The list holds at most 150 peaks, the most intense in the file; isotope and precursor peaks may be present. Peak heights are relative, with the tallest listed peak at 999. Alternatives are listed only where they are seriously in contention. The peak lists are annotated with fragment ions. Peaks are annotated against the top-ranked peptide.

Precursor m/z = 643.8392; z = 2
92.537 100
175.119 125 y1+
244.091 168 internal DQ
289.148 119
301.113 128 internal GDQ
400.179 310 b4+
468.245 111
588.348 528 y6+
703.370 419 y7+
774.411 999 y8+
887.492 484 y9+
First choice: VGDQIADGIATAR
Certainty: probable
Theoretical neutral mass: 1285.6626 Da | Explained intensity: 91% | Backbone bonds with an ion: 5 of 12 | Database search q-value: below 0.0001 | Neutral mass: 1285.664 Da | Order not shown by the fragments: V1-Q4, G8-A12

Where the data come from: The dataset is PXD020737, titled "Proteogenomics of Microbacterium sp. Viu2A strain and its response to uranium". Source organism: Microbacterium sp. Sample details: strain: Viu2A. The peptides result from digestion with trypsin. Mass spectrometer used: Q Exactive HF.